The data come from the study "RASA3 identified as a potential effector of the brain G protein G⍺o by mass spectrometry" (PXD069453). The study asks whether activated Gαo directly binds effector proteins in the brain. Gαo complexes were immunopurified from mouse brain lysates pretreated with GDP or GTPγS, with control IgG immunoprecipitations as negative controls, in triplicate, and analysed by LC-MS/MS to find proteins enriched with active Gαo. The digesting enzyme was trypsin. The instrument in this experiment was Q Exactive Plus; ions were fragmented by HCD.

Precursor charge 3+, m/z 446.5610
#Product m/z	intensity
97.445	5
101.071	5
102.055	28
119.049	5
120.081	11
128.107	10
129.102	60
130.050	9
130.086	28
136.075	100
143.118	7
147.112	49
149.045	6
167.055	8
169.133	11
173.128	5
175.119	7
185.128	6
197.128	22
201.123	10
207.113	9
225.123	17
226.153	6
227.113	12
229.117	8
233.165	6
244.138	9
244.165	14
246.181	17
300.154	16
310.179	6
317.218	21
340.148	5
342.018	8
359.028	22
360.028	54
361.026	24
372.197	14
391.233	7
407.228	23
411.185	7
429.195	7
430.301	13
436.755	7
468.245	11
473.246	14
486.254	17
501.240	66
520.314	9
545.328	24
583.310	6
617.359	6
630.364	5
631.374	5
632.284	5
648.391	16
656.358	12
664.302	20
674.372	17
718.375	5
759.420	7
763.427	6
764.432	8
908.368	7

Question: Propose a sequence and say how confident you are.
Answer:
1. SRQEYEDIAVK | 99%

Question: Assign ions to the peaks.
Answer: imm Q at 101.071; imm E at 102.055; y1-H2O at 129.102; y1-NH3 at 130.086; imm Y at 136.075; y1 at 147.112; int(IA) at 185.128; int(DI-CO) at 201.123; b2-NH3 at 227.113; int(DI) at 229.117; b2 at 244.138; y2 at 246.181; int(DIA) at 300.154; y3 at 317.218; b3 at 372.197; int(EDIA) at 429.195; y4 at 430.301; a4 at 473.246; b4 at 501.240; y5 at 545.328; y6-H2O at 656.358; b5 at 664.302; y6 at 674.372; b7 at 908.368

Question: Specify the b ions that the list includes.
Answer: b2, b3, b4, b5 and b7.

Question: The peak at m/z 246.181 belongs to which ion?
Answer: The peak at m/z 246.181 is assigned to y2, which represents the last 2 residues (VK), charge 1+.

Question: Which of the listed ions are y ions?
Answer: y1, y2, y3, y4, y5 and y6.